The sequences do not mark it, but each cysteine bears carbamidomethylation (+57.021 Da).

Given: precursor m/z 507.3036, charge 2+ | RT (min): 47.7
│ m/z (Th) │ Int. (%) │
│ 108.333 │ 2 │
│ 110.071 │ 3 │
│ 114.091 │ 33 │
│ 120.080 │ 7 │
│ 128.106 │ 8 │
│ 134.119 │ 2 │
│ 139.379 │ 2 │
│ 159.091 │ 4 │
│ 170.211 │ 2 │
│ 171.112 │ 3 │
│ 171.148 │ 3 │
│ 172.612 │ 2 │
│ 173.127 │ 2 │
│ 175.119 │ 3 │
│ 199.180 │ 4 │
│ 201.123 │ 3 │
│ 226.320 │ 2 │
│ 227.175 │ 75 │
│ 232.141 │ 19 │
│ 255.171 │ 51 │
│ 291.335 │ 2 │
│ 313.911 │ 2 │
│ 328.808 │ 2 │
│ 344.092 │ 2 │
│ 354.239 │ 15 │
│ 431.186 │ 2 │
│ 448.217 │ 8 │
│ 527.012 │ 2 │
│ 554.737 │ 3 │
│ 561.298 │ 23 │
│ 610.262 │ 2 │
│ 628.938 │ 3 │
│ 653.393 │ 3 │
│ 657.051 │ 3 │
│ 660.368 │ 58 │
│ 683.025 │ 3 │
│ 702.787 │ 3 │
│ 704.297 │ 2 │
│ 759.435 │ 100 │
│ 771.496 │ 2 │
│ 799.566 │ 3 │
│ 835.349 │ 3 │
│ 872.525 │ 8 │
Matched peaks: [(114.091, "a1+"), (175.119, "y1+"), (227.175, "a2+"), (232.141, "y2+"), (255.171, "b2+"), (354.239, "b3+"), (431.186, "y4-NH3+"), (448.217, "y4+"), (561.298, "y5+"), (660.368, "y6+"), (759.435, "y7+"), (872.525, "y8+")]
Peptide candidates:
- [Acetyl]-VIVVITDGR	99%
PTMs: acetylation on the N-terminus
Molecular formula: C45H80N12O14
Monoisotopic mass: 1012.5917 Da
Intensity explained: 81%
Backbone bonds with an ion: 7 of 8
Protein match: Collagen alpha-1(XIV) chain (COL14A1, Q05707)
Protein positions: 1137-1145
Neutral mass: 1012.593 Da
Stretches of unproven order: T6-D7

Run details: The sample material stems from Homo sapiens. Proteolysis: trypsin. The spectra were recorded with HCD fragmentation.